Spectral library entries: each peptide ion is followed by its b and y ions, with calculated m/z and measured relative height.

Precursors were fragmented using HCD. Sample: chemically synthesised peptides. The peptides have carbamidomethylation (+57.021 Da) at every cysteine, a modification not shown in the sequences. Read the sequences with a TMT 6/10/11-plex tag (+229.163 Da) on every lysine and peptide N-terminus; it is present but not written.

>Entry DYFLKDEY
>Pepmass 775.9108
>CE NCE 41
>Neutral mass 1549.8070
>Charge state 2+
182.081;2 "y1+",
345.197;100 "b1+",
508.260;68 "b2+",
522.284;2 "y6++",
563.339;5 "b5++",
620.853;26 "b6++",
655.329;75 "b3+",
685.374;4 "b7++",
768.413;27 "b4+",
783.409;18 "y4+",
896.493;18 "y5+",
1043.561;9 "y6+",
1206.624;7 "y7+"

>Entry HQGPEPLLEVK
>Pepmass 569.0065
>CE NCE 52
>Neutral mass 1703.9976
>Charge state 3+
184.118;12 "b1++",
248.147;30 "b2++",
276.658;50 "b3++",
325.185;7 "b4++",
367.229;100 "b1+",
376.276;57 "y1+",
389.706;8 "b5++",
438.232;4 "b6++",
475.344;31 "y2+",
495.288;45 "b2+",
552.309;61 "b3+",
604.387;17 "y3+",
649.362;1 "b4+",
717.471;8 "y4+",
778.405;10 "b5+",
830.555;1 "y5+"

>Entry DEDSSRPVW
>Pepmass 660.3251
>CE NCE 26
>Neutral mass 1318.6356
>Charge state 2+
205.097;11 "y1+",
345.197;16 "b1+",
401.218;22 "y3+",
460.220;93 "b6++",
474.240;14 "b2+",
557.319;5 "y4+",
558.280;71 "b8++",
589.267;94 "b3+",
676.299;13 "b4+",
731.383;100 "y6+",
763.331;8 "b5+",
846.410;13 "y7+",
919.432;19 "b6+",
975.453;25 "y8+"

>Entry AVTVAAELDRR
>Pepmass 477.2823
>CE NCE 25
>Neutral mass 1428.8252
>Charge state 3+
166.114;100 "y2++",
175.119;8 "y1+",
280.169;8 "y4++",
301.207;1 "b1+",
331.220;1 "y2+",
380.209;2 "y6++",
400.276;1 "b2+",
415.728;1 "y7++",
446.247;1 "y3+",
501.323;5 "b3+",
559.331;2 "y4+",
565.320;2 "y10++",
600.392;7 "b4+",
628.364;8 "b10++",
742.466;1 "b6+",
759.411;1 "y6+",
871.509;4 "b7+",
1099.620;19 "b9+"

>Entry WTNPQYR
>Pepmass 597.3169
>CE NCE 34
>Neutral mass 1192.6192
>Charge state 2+
175.119;60 "y1+",
338.182;7 "y2+",
416.250;30 "b1+",
517.297;21 "b2+",
563.294;29 "y4+",
631.340;100 "b3+",
677.337;14 "y5+",
728.393;4 "b4+",
778.384;46 "y6+",
856.451;42 "b5+",
1019.515;17 "b6+"

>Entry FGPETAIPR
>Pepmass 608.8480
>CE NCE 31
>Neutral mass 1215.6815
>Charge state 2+
175.119;33 "y1+",
272.172;67 "y2+",
377.239;67 "b1+",
434.260;33 "b2+",
557.341;67 "y5+",
660.355;50 "b4+",
761.403;33 "b5+",
783.436;33 "y7+",
832.440;100 "b6+",
840.457;83 "y8+",
945.524;100 "b7+"

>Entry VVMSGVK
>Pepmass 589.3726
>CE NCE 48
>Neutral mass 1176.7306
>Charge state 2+
329.239;100 "b1+",
376.276;49 "y1+",
428.307;54 "b2+",
475.344;8 "y2+",
532.366;19 "y3+",
559.348;21 "b3+",
619.398;22 "y4+",
646.380;12 "b4+",
703.401;16 "b5+",
750.438;15 "y5+",
802.469;4 "b6+",
849.507;12 "y6+"

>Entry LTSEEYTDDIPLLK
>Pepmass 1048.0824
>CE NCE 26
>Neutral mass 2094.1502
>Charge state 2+
343.254;28 "b1+",
376.276;65 "y1+",
444.302;15 "b2+",
489.360;20 "y2+",
531.334;7 "b3+",
602.444;3 "y3+",
660.377;19 "b4+",
699.497;100 "y4+",
789.419;20 "b5+",
812.581;60 "y5+",
927.608;28 "y6+",
952.482;13 "b6+",
1042.635;8 "y7+",
1053.530;7 "b7+",
1143.682;8 "y8+",
1168.557;18 "b8+",
1283.584;27 "b9+",
1306.746;5 "y9+",
1396.668;19 "b10+",
1435.788;3 "y10+",
1606.805;2 "b12+"

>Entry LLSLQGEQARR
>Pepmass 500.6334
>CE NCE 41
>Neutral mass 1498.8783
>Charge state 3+
175.119;52 "y1+",
201.632;3 "y3++",
265.662;13 "y4++",
330.183;2 "y5++",
331.220;1 "y2+",
343.254;40 "b1+",
358.694;6 "y6++",
402.257;3 "y3+",
422.723;4 "y7++",
456.338;49 "b2+",
479.265;4 "y8++",
522.781;9 "y9++",
530.316;6 "y4+",
543.370;100 "b3+",
579.323;15 "y10++",
656.454;20 "b4+",
659.358;2 "y5+",
663.391;7 "b10++",
716.380;10 "y6+",
784.513;4 "b5+",
841.534;5 "b6+",
844.438;5 "y7+",
957.522;2 "y8+",
970.577;3 "b7+",
1044.554;4 "y9+",
1098.636;1 "b8+",
1157.639;1 "y10+"

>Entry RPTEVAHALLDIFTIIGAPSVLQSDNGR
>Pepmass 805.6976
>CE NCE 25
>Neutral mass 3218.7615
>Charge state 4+
478.275;11 "b11+++",
515.970;8 "b12+++",
536.773;47 "y10++",
548.242;9 "y5+",
564.993;12 "b13+++",
572.291;5 "y11++",
598.675;42 "b14+++",
600.802;6 "y12++",
602.854;3 "b9++",
636.370;12 "b15+++",
657.344;6 "y13++",
674.065;12 "b16+++",
676.301;11 "y6+",
693.072;45 "b17+++",
716.751;11 "b18+++",
716.909;6 "b11++",
773.451;6 "b12++",
789.385;16 "y7+",
846.985;12 "b13++",
897.509;28 "b14++",
954.051;22 "b15++",
1010.593;9 "b16++",
1039.104;12 "b17++",
1072.538;100 "y10+",
1074.623;34 "b18++",
1143.575;12 "y11+",
1200.597;58 "y12+",
1313.681;12 "y13+"

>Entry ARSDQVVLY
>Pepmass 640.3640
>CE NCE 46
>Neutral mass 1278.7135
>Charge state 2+
182.081;4 "y1+",
295.165;2 "y2+",
301.207;2 "b1+",
330.187;100 "b4++",
394.217;33 "b5++",
443.751;7 "b6++",
457.308;2 "b2+",
493.285;2 "b7++",
544.340;2 "b3+",
659.367;36 "b4+",
787.426;23 "b5+",
886.494;6 "b6+",
985.563;1 "b7+"

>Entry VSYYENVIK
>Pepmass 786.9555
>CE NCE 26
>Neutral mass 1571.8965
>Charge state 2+
329.239;100 "b1+",
376.276;100 "y1+",
416.271;33 "b2+",
489.360;56 "y2+",
579.334;44 "b3+",
588.428;17 "y3+",
702.471;44 "y4+",
742.397;33 "b4+",
831.514;39 "y5+",
871.440;44 "b5+",
985.483;33 "b6+",
994.577;44 "y6+",
1084.551;50 "b7+",
1157.640;28 "y7+",
1197.635;50 "b8+",
1244.672;94 "y8+"

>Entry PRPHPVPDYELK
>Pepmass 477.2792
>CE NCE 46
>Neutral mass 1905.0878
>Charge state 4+
242.166;3 "b2++",
245.184;1 "y2++",
290.692;3 "b3++",
359.222;43 "b4++",
376.276;100 "y1+",
407.748;60 "b5++",
457.282;42 "b6++",
483.324;7 "b2+",
489.360;59 "y2+",
505.809;2 "b7++",
563.322;42 "b8++",
580.377;4 "b3+",
618.402;9 "y3+",
717.436;34 "b4+",
814.489;2 "b5+",
896.493;4 "y5+",
913.557;7 "b6+",
1125.637;3 "b8+"